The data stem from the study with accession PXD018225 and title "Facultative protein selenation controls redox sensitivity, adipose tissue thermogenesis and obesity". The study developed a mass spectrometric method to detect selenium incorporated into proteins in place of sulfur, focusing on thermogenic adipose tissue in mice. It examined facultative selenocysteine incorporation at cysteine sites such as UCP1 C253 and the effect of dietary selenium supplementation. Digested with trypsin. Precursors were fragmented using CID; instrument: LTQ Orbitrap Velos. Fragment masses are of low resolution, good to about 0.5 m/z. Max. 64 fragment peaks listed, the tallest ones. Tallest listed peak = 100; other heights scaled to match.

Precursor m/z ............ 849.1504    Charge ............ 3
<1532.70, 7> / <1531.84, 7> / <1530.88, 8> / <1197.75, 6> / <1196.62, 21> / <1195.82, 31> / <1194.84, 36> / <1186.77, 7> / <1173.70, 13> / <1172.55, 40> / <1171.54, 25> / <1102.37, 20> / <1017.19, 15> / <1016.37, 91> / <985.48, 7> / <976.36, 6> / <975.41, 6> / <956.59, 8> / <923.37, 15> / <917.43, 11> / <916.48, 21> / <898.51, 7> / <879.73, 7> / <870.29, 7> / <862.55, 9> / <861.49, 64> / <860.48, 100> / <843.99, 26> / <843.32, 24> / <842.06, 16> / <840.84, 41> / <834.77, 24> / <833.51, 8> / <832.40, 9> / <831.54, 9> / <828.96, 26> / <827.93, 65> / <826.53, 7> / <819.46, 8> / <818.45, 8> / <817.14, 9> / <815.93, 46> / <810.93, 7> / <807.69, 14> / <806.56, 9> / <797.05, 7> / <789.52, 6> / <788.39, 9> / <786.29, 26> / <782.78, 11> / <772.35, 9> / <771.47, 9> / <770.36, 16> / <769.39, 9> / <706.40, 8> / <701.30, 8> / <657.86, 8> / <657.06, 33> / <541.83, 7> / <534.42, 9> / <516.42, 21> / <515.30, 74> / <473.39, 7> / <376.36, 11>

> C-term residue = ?
It is lysine (K).

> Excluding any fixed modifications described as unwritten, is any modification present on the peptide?
Yes. Present: a TMT 6/10/11-plex tag on the N-terminus, a TMT 6/10/11-plex tag on K11 and a TMT 6/10/11-plex tag on K19.

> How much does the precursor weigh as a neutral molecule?
Subtract 1.00728 from the m/z and multiply the result by 3: 2544.429 Da.

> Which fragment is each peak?
376.36 y1 +K(tmt)
534.42 y3 +GT
706.40 y5 +AT
860.48 y7 +PG
975.41 y8 +D
815.93 y12 2+
879.73 y14 2+ +GA
923.37 y15 2+ +S
1016.37 y16 2+ +W
1102.37 y18 2+ +GD
515.30 b3 +(tmt)-LGD
701.30 b4 +W
788.39 b5 +S
916.48 b7 +GA
786.29 b11 2+
806.56 y12-H2O 2+
770.36 b5-H2O
898.51 b7-H2O
541.83 b9-H2O 2+
985.48 a8
516.42 b3 isotope
771.47 b5-H2O isotope
861.49 y7 isotope
917.43 b7 isotope

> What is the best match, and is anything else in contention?
(tmt)-LGDWSGAPSLK(tmt)DPGATGTK(tmt) (very strong, 99%)